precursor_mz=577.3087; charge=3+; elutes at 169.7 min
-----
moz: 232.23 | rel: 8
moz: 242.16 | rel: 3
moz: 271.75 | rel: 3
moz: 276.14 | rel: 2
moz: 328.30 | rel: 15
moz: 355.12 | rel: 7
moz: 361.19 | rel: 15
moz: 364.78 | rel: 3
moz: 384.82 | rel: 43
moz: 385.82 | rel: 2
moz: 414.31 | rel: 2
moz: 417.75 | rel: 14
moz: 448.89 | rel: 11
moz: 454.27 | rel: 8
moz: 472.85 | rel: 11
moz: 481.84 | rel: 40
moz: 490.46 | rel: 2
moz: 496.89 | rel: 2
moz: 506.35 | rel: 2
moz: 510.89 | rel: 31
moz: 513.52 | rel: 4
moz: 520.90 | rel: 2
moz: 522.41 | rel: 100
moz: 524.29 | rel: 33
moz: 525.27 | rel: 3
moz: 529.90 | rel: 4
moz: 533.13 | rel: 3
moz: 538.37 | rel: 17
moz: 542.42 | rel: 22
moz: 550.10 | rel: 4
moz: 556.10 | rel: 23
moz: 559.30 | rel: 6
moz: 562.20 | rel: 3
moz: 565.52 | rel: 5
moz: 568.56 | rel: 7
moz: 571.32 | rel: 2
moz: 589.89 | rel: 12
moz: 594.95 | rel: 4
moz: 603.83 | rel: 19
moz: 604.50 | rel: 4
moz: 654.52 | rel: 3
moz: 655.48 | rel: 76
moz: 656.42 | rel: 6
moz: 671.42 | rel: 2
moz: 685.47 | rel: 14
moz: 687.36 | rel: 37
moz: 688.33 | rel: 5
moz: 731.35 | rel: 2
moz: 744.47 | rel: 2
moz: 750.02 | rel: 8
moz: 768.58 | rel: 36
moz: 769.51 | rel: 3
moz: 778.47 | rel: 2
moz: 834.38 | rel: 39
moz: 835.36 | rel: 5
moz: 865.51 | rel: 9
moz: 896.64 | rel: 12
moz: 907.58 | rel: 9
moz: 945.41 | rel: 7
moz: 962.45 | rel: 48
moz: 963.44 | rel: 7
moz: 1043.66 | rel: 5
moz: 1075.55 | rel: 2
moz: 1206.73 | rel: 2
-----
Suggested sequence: [TMT6plex]-ALQLLQM[Oxidation]YYEGR
Posterior probability: 0.99
Competing matches: nothing close
Modified residues: a TMT 6/10/11-plex tag on the N-terminus and oxidation on M7; Chemical formula: C75[13C]4H125N18[15N]O22S; Calculated mass: 1728.9072 Da; Precursor error: -1.7 ppm; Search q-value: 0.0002; From protein: RNA cytidine acetyltransferase (NAT10, Q9H0A0); Residues: 644-655; Neutral mass: 1728.904 Da; Residues whose order the peaks leave open: A1-L2, G11-R12
What each peak is: y2 at 232.23; y3 at 361.19; y4 at 524.29; y5 at 687.36; y6 at 834.38; y6^2 at 417.75; y7 at 962.45; y7^2 at 481.84; y8 at 1075.55; y8^2 at 538.37; b2 at 414.31; b3 at 542.42; b4 at 655.48; b4^2 at 328.30; b5 at 768.58; b5^2 at 384.82; b6 at 896.64; b6^2 at 448.89; b7 at 1043.66; b7^2 at 522.41; b8 at 1206.73; b8^2 at 603.83; b9^2 at 685.47; b10^2 at 750.02; y7-NH3 at 945.41; y7-H2O^2 at 472.85; b7-H2O^2 at 513.52; b4 13C at 656.42; y5 13C at 688.33; y6 13C at 835.36; y7 13C at 963.44

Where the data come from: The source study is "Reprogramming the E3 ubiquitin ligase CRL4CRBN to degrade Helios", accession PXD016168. This one is from Homo sapiens. Conditions of this sample: run type: fraction series; strain: Jurkat; material: cells; health: T-cell acute lymphoblastic leukemia cell line; time: 4 hours; tmt channels: vehicle (DMSO) x3, ALV1 1 µM, ALV2 1 µM; fraction: 23. Digestion of the proteins employed trypsin. The peptide ions were fragmented by CID; the mass spectrometer was Orbitrap Fusion Lumos. MS2 resolution: low (0.5 m/z tolerance).